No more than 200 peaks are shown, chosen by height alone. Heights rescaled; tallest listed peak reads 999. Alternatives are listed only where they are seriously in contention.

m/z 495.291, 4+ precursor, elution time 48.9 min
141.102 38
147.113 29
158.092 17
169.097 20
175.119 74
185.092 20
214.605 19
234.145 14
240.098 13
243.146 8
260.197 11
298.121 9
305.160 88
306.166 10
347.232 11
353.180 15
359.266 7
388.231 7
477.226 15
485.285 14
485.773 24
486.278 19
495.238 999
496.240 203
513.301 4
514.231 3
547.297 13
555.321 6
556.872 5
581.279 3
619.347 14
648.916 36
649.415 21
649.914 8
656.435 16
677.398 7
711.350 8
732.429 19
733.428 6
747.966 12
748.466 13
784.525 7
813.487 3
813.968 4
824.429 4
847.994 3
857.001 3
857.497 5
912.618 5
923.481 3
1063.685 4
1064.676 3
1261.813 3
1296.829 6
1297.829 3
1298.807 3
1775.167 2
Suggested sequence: APPSMPTPSSLKKPLVLSK
Est. probability: 0.99
Also possible: n/a
Mods: none
Molecular formula: C90H156N22O25S
Calculated mass: 1977.1333 Da
Matched intensity: 15%
Backbone bonds with an ion: 13 of 18
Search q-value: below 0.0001
Protein match: SURP and G-patch domain-containing protein 1 (Sugp1, Q8CH02)
Residues: 108-126
Species: Mus musculus
Fragment ions:
147.113 → y1
234.145 → y2
347.232 → y3
656.435 → y6
784.525 → y7
912.618 → y8
556.872 → y10²⁺
1296.829 → y12
648.916 → y12²⁺
747.966 → y14²⁺
813.487 → y15²⁺
857.001 → y16²⁺
169.097 → b2
353.180 → b4
581.279 → b6
847.994 → y16-H2O²⁺
141.102 → a2
513.301 → internal PSSLK
514.231 → internal PSMPT
649.415 → y12²⁺ M+1
649.914 → y12²⁺ M+2
748.466 → y14²⁺ M+1
857.497 → y16²⁺ M+1
1297.829 → y12 M+1

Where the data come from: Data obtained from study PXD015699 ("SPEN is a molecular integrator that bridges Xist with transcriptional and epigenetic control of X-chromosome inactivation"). The biological material was derived from Mus musculus. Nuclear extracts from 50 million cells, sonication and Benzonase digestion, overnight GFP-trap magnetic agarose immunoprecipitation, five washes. The sample: material: nuclear extract; extract: GFP-trap immunoprecipitate. Digestion of the proteins employed trypsin. Precursors were fragmented using HCD; instrument: Q Exactive HF-X.